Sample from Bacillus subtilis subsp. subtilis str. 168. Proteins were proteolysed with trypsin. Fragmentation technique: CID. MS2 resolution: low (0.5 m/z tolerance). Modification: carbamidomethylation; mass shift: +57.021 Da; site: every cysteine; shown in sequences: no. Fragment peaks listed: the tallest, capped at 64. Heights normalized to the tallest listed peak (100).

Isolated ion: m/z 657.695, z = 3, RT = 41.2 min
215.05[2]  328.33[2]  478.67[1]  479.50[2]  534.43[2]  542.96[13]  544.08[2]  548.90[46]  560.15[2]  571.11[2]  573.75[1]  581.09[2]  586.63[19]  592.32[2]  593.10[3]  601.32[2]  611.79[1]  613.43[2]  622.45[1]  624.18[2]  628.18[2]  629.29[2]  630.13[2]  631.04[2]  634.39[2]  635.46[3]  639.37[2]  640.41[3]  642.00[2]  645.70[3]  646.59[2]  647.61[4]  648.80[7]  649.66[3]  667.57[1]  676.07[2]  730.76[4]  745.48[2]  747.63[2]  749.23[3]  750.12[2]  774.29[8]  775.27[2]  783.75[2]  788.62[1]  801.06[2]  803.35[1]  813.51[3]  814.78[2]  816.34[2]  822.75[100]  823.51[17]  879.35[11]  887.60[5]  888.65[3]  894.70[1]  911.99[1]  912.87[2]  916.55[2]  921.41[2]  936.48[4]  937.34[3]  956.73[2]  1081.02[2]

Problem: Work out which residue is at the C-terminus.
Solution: E, glutamate.

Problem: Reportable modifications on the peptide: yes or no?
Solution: No, there is none to report.

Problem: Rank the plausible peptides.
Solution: VDIPSYLVKPGQTIGVRE (secure, 99%)

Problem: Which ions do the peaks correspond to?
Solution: 542.96 -> y10++, 592.32 -> y11++, 648.80 -> y12++, 730.76 -> y13++, 822.75 -> y15++, 548.90 -> y15+++, 879.35 -> y16++, 586.63 -> y16+++, 936.48 -> y17++, 328.33 -> b3, 887.60 -> b8, 888.65 -> b8 isotope